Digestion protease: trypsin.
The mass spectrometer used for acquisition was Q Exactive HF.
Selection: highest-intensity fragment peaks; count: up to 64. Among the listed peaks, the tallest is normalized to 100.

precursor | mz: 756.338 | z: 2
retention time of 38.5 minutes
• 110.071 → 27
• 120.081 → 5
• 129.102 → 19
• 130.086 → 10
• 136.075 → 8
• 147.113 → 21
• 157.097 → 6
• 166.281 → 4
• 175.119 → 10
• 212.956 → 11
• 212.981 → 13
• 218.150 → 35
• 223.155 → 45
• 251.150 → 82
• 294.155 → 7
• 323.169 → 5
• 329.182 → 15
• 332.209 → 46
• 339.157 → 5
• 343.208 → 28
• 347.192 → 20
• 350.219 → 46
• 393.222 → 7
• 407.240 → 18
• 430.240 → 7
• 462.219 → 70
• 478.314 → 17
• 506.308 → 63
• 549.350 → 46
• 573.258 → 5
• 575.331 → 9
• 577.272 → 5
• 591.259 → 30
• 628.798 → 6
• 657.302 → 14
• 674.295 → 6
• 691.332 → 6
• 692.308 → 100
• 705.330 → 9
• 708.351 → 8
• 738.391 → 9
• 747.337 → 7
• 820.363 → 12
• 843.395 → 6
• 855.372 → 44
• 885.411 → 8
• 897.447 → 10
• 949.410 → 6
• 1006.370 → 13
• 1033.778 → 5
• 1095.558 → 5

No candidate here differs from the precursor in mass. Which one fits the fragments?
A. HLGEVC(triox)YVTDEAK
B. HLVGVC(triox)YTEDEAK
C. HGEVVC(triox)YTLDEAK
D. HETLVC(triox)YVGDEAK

The answer is B.

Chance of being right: 90%
Peak labels:
692.308 y6+
251.150 b2+
462.219 y4+
506.308 b5+
350.219 b3+
332.209 b3-H2O+
223.155 a2+
855.372 y7+
218.150 y2+
591.259 y5+
110.071 immonium H
147.113 y1+
347.192 y3+
129.102 y1-H2O+
407.240 b4+
478.314 a5+
329.182 y3-H2O+
657.302 b6+
1006.370 y8+
820.363 b7+
130.086 y1-NH3+
136.075 immonium Y
747.337 p-H2O++
157.097 int. VG
674.295 y6-H2O+